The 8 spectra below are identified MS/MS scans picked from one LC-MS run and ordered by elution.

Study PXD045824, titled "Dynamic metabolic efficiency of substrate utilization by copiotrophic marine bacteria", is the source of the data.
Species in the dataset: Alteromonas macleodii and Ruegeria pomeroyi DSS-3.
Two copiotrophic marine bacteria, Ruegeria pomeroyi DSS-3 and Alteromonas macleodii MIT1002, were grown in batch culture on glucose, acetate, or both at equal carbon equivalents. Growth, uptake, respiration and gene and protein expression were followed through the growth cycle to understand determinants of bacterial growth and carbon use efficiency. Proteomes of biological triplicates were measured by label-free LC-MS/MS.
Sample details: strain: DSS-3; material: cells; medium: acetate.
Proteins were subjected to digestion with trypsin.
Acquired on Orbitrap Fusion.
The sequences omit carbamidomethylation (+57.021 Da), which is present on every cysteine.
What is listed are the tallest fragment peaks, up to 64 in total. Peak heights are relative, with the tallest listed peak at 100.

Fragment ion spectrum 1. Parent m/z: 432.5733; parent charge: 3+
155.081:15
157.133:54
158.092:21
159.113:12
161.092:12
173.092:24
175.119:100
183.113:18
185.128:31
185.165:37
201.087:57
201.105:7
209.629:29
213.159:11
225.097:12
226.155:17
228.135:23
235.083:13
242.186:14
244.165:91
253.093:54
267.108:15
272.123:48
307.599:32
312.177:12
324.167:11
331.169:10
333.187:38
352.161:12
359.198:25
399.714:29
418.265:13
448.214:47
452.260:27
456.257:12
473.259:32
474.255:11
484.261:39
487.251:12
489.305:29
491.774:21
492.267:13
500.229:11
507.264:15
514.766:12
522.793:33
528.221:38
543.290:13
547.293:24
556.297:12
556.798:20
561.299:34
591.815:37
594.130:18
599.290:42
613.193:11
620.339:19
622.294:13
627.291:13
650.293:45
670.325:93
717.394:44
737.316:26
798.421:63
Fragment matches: y1 175.119, y2 312.177, y4 484.261, y5 599.290, y6 670.325, y7 798.421, y7++ 399.714, y8++ 456.257, y9++ 491.774, y10++ 556.297, y11++ 591.815, b2 185.128, b11++ 561.299, y1-NH3 158.092, y10-H2O++ 547.293, a2 157.133, internal-AEA 272.123
Peptide: IAEALKADTAHR
How sure: 99%
Alternatives: none close
Mods: none
Molecular formula: C55H94N18O18
Mass error: -1.0 ppm
Intensity explained: 38%
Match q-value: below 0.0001
Observed mass: 1294.698 Da
Probably co-isolated: KSVHEPMATGLK [z=3] - y4 418.265, b4 452.260, y5 489.305, y6 620.339, y7 717.394

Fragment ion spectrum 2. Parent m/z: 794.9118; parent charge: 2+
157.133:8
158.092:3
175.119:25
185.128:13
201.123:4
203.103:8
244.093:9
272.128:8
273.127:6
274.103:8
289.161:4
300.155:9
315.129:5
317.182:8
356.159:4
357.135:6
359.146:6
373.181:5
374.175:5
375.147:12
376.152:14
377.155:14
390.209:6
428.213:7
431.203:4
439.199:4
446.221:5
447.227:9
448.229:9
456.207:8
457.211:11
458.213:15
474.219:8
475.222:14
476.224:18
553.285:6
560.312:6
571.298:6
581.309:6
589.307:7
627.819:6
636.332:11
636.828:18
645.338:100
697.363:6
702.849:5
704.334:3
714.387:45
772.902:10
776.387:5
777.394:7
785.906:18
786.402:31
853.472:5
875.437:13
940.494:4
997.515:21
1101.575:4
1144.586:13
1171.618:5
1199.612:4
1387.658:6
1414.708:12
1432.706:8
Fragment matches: y1 175.119, y2 289.161, y3 390.209, y5 560.312, y7 714.387, y11++ 581.309, y12++ 645.338, y13++ 702.849, b2 185.128, b3 300.155, b4 428.213, b8 875.437, b12 1199.612, b14 1414.708, y1-NH3 158.092, y3-NH3 373.181, y7-NH3 697.363, y9-NH3 940.494, y10-NH3 997.515, y11-NH3 1144.586, y12-H2O++ 636.332, y12-NH3++ 636.828, y13-NH3 1387.658, a2 157.133, a12 1171.618, p-H2O++ 785.906, p-NH3++ 786.402, internal-VT 201.123, internal-DQ 244.093, internal-ADQ 315.129, internal-FGSR 448.229
Peptide: LADQFGSRPGAVTNR
How sure: 99%
Alternatives: none close
Mods: none
Molecular formula: C67H109N23O22
Mass error: -1.7 ppm
Intensity explained: 62%
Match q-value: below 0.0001
Observed mass: 1587.809 Da

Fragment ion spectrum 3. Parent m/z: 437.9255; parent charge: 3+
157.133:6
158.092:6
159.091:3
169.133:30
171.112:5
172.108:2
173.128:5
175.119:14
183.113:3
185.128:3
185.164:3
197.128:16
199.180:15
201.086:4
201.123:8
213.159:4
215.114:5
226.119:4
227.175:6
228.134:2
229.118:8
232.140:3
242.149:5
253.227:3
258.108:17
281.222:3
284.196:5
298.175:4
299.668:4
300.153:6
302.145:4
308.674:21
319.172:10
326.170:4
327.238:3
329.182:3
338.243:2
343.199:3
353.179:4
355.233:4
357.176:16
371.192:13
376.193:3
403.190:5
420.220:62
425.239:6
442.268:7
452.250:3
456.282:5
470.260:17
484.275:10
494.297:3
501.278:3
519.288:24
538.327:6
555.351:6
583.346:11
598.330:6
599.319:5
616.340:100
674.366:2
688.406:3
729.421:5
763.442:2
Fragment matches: y1 175.119, y2 232.140, y3 319.172, y4 420.220, y5 519.288, y6 616.340, y6++ 308.674, y7 729.421, b2 227.175, b3 284.196, b4 355.233, b5 484.275, b6 583.346, y1-NH3 158.092, y2-NH3 215.114, y3-NH3 302.145, y4-NH3 403.190, y5-H2O 501.278, y6-H2O 598.330, y6-NH3 599.319, y6-H2O++ 299.668, y9-H2O++ 470.260, a2 199.180, a4 327.238, a5 456.282, a6 555.351, internal-PV-CO 169.133, internal-LG 171.112, internal-VT-CO 173.128, internal-VT-H2O 183.113, internal-VI-CO 185.164, internal-PV 197.128, internal-AE 201.086, internal-VT 201.123, internal-VI 213.159, internal-EV 229.118, internal-LGA 242.149, internal-GAE 258.108, internal-PVT 298.175, internal-AEV 300.153, internal-GAEV 357.176, internal-LGAE 371.192
Peptide: LLGAEVIPVTSGR
How sure: 99%
Alternatives: none close
Mods: none
Molecular formula: C58H102N16O18
Mass error: -0.9 ppm
Intensity explained: 86%
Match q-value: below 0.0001
Observed mass: 1310.755 Da

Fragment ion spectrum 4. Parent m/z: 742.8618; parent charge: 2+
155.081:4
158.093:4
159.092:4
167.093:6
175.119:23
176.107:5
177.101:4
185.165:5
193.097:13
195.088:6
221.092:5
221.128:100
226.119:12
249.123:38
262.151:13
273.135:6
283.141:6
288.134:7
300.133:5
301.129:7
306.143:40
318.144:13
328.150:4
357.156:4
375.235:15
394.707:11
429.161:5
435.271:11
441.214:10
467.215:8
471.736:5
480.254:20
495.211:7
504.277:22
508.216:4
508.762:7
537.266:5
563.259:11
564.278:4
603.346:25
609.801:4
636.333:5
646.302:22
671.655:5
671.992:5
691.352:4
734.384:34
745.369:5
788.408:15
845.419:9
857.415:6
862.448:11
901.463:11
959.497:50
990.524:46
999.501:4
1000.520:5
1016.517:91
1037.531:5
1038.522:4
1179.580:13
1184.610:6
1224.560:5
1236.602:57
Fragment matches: y1 175.119, y2 262.151, y3 375.235, y4 504.277, y5 603.346, y6 734.384, y7 862.448, y8 959.497, y8++ 480.254, y9 1016.517, y9++ 508.762, y10 1179.580, y11 1236.602, b2 249.123, b3 306.143, y1-NH3 158.093, y7-NH3 845.419, y8-NH3++ 471.736, y11-H2O++ 609.801, b3-H2O 288.134, b5-H2O 508.216, a2 221.128, internal-GP 155.081, internal-GY-CO 193.097, internal-GY 221.092, internal-PQ 226.119, internal-GPQ 283.141, internal-YGP 318.144, internal-PQM 357.156
Peptide: TFGYGPQMVEISR
How sure: 99%
Alternatives: none close
Mods: none
Molecular formula: C66H101N17O20S
Mass error: -2.6 ppm
Intensity explained: 70%
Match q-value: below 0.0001
Observed mass: 1483.709 Da

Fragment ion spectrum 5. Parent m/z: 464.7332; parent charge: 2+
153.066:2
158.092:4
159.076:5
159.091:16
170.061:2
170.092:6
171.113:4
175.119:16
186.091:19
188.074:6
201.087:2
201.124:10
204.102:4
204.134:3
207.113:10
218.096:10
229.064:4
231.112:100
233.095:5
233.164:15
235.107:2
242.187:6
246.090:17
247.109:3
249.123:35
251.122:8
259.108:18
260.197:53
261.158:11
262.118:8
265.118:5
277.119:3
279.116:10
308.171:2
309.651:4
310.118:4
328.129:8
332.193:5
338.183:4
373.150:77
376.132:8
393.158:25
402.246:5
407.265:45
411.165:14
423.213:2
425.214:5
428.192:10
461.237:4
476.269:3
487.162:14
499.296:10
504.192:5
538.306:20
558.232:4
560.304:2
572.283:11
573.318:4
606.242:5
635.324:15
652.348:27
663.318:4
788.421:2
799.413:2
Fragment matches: y2 260.197, y3 407.265, y4 538.306, y5 652.348, y6 799.413, b2 277.119, y2-H2O 242.187, y5-NH3 635.324, b2-H2O 259.108, b3-H2O 373.150, b4-H2O 504.192, a2 249.123, internal-FNM 393.158
Peptide: EFNMFLK
How sure: 99%
Alternatives: none close
Mods: none
Molecular formula: C44H65N9O11S
Mass error: -0.6 ppm
Intensity explained: 43%
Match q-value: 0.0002
Observed mass: 927.452 Da

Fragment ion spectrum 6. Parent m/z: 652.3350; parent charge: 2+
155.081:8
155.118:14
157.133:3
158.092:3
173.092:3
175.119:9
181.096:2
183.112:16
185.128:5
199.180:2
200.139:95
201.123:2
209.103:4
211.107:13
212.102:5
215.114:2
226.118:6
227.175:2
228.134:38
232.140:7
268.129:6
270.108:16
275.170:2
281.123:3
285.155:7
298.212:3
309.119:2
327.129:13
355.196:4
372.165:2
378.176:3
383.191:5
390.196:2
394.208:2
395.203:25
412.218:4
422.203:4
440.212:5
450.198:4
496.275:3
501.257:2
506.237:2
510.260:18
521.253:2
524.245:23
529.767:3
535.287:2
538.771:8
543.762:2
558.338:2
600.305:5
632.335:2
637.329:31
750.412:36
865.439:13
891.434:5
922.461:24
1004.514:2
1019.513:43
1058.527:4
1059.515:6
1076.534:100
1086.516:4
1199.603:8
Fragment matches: y1 175.119, y2 232.140, y3 395.203, y4 524.245, y5 637.329, y6 750.412, y7 865.439, y8 922.461, y9 1019.513, y9++ 510.260, y10 1076.534, y10++ 538.771, b2 228.134, b3 285.155, y1-NH3 158.092, y2-NH3 215.114, y3-NH3 378.176, y4-H2O 506.237, y9-H2O++ 501.257, y10-H2O 1058.527, y10-NH3 1059.515, y10-H2O++ 529.767, b2-NH3 211.107, b3-NH3 268.129, b5-NH3 422.203, a2 200.139, internal-GP 155.081, internal-LL-CO 199.180, internal-GPG 212.102, internal-LL 227.175, internal-PGD 270.108, internal-GPGD 327.129, internal-PGDL 383.191, internal-PGDLL 496.275
Peptide: NIGPGDLLEYGR
How sure: 99%
Alternatives: none close
Mods: none
Molecular formula: C57H90N16O19
Mass error: -1.0 ppm
Intensity explained: 83%
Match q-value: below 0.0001
Observed mass: 1302.655 Da
Probably co-isolated: ALILGAMAVGETR [z=2] - b2 185.128, b3 298.212, y6 632.335, y9 891.434, y10 1004.514

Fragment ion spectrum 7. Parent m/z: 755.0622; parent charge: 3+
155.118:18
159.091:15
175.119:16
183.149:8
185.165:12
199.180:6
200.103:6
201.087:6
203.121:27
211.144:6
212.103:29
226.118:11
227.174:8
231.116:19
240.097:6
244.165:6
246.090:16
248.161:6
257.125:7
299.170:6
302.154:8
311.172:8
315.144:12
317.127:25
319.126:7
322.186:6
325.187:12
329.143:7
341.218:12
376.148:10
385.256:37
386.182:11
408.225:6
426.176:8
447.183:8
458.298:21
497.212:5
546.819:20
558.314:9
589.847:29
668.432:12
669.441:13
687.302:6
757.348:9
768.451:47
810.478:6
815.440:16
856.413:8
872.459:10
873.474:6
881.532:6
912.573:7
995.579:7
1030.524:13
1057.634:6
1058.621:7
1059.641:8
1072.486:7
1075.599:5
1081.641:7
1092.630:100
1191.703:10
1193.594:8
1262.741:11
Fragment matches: y1 175.119, y2 322.186, y4 558.314, y6 768.451, y7 881.532, y8 995.579, y9 1092.630, y9++ 546.819, y10 1191.703, y11 1262.741, b2 231.116, b3 302.154, b9 1072.486, y9-NH3 1075.599, a2 203.121, internal-QAV 299.170, internal-VPN 311.172, internal-PNL 325.187, internal-AEQ 329.143, internal-WQA 386.182, imm W 159.091
Peptide: VMAEQQWQAVPNLPLHVFR
How sure: 99%
Alternatives: none close
Mods: none
Molecular formula: C104H159N29O26S
Mass error: -3.7 ppm
Intensity explained: 43%
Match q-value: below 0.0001
Observed mass: 2262.165 Da

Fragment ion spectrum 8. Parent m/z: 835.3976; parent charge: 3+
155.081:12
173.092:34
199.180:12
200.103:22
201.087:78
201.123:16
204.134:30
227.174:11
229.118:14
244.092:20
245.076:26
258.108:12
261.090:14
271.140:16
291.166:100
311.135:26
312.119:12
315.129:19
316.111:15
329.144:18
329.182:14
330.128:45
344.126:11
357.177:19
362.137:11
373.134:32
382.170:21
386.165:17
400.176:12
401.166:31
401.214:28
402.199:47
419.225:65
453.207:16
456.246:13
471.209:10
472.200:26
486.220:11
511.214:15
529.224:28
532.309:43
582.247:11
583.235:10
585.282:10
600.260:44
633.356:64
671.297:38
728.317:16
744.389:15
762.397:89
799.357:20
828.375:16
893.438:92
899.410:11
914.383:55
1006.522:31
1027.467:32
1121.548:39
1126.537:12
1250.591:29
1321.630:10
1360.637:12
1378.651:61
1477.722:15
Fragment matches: y2 204.134, y3 291.166, y4 419.225, y5 532.309, y6 633.356, y7 762.397, y8 893.438, y9 1006.522, y10 1121.548, y11 1250.591, y12 1321.630, y13 1378.651, y14 1477.722, b2 201.087, b3 330.128, b4 401.166, b5 529.224, b6 600.260, b7 671.297, b8 728.317, b9 799.357, b10 914.383, b11 1027.467, b12 1126.537, y4-H2O 401.214, y4-NH3 402.199, y7-H2O 744.389, y13-H2O 1360.637, b3-H2O 312.119, b5-H2O 511.214, b6-H2O 582.247, b6-NH3 583.235, a2 173.092, internal-AQ 200.103, internal-DI-CO 201.123, internal-DI 229.118, internal-GAD 244.092, internal-ED 245.076, internal-GAE 258.108, internal-ME 261.090, internal-AQA 271.140, internal-EAQ-H2O 311.135, internal-AGAD 315.129, internal-AED 316.111, internal-EAQ 329.144, internal-IQS 329.182, internal-MET-H2O 344.126, internal-GADI 357.177, internal-MET 362.137, internal-GAED 373.134
Peptide: AEEAQAAGADIVGAEDLMETIQSGK
How sure: 99%
Alternatives: none close
Mods: none
Molecular formula: C103H170N28O42S
Mass error: -1.5 ppm
Intensity explained: 89%
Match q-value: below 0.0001
Observed mass: 2503.171 Da